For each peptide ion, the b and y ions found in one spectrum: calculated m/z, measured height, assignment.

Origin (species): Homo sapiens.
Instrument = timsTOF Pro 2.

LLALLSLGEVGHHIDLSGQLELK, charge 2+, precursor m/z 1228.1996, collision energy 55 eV
298.213 69 b3
389.239 32 y3
411.297 47 b4
502.324 51 y4
611.413 25 b6
774.436 30 y7
887.520 29 y8
910.561 37 b9
1002.547 28 y9
1009.629 30 b10
1115.631 20 y10
1252.690 51 y11
1340.769 100 b13
1446.770 11 y13
1568.880 44 b15

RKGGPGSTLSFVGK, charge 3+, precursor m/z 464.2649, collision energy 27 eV
399.246 29 b4
427.746 14 b9++
450.271 16 y4
496.774 29 y10++
525.285 18 y11++
537.303 100 y5
553.320 24 b6
640.353 35 b7
650.387 33 y6
741.400 26 b8
751.435 40 y7
838.467 33 y8
854.484 15 b9
895.488 8 y9
1088.585 7 b11
1234.679 7 y13

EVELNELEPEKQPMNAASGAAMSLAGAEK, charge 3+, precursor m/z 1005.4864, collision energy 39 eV
347.193 12 y3
404.214 33 y4
475.251 39 y5
890.925 100 b15++
926.443 37 b16++
956.457 63 b8
1005.478 59 b18++
1005.503 11 y11
1030.001 12 y21++
1033.989 16 b19++
1092.535 12 y12
1094.522 44 y22++
1170.546 52 b22++
1182.552 63 b10
1329.149 63 y26++
1438.706 11 b12

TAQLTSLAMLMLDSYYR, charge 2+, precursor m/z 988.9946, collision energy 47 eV
301.151 48 b3
338.182 100 y2
414.235 22 b4
501.246 33 y3
515.282 22 b5
588.278 92 y4
703.305 22 y5
715.398 32 b7
786.436 50 b8
816.389 93 y6
917.476 46 b9
947.429 66 y7
1030.560 11 b10
1060.513 42 y8
1191.554 23 y9
1262.591 9 y10
1375.675 22 y11
1462.707 47 y12
1476.744 44 b14
1563.755 21 y13
1676.839 42 y14

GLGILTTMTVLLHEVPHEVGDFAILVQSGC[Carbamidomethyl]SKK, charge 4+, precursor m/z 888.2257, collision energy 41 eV
341.218 63 b4
362.240 23 y3
447.229 79 y8++
454.302 31 b5
555.350 42 b6
560.313 10 y10++
579.292 33 y5
656.398 35 b7
666.324 49 y6
794.383 32 y7
804.924 100 y15++
893.451 23 y8
986.501 23 y18++
1006.535 10 y9
1190.656 20 y11
1225.628 24 y22++
1272.680 38 b24++
1337.725 10 y12
1382.229 23 y25++
1479.824 24 b14
1509.773 10 y14

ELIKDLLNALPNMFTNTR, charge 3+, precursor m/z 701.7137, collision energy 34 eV
243.134 46 b2
276.167 7 y2
390.210 21 y3
442.208 23 y7++
470.279 16 b8++
490.735 47 y8++
491.257 19 y4
505.798 24 b9++
547.277 29 y9++
599.340 6 b5
638.326 29 y5
712.424 26 b6
769.366 36 y6
810.414 26 y14++
825.508 33 b7
874.462 15 y15++
883.409 6 y7
939.551 15 b8
980.462 100 y8
1010.588 51 b9
1123.672 6 b10

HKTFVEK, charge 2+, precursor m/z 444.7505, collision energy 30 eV
266.161 64 b2
367.209 13 b3
375.224 51 y3
514.277 13 b4
522.292 38 y4
613.346 92 b5
623.340 100 y5
742.388 28 b6
751.435 69 y6

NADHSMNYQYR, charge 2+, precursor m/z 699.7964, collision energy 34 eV
301.114 47 b3
338.182 39 y2
438.173 71 b4
466.241 8 y3
525.205 17 b5
629.304 100 y4
656.246 16 b6
743.347 39 y5
770.289 8 b7
874.388 64 y6
933.352 7 b8
961.420 59 y7
1061.411 13 b9
1098.479 23 y8
1213.505 16 y9
1224.474 19 b10

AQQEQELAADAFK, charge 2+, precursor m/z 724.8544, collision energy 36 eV
200.103 14 b2
328.162 34 b3
365.218 34 y3
457.204 34 b4
480.245 100 y4
551.282 22 y5
585.263 29 b5
622.320 46 y6
714.305 34 b6
735.404 70 y7
827.389 31 b7
864.446 48 y8
992.505 28 y9
1121.547 20 y10
1155.528 14 b11
1249.606 13 y11
1302.596 6 b12

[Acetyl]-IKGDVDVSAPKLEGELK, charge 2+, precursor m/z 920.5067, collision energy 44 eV
341.218 25 b3
456.245 25 b4
555.314 22 b5
670.341 73 b6
769.409 100 b7
816.483 45 y7
984.572 36 y9
1071.604 51 y10
1170.673 56 y11
1285.700 67 y12
1384.768 11 y13
1499.795 45 y14

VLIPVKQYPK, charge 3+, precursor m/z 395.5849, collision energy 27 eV
244.166 48 y2
407.229 58 y3
430.255 92 y7++
535.287 100 y4
663.382 38 y5
762.451 90 y6
859.504 34 y7

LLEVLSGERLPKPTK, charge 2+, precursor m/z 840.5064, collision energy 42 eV
227.175 43 b2
345.213 100 y3
356.218 68 b3
455.286 81 b4
473.308 9 y4
568.370 32 b5
570.361 34 y5
655.403 23 b6
683.445 42 y6
839.546 12 y7
841.467 35 b8
968.589 10 y8
997.568 38 b9
1025.610 39 y9
1110.652 69 b10
1112.642 100 y10
1207.704 9 b11
1225.726 41 y11
1324.795 9 y12
1335.799 24 b12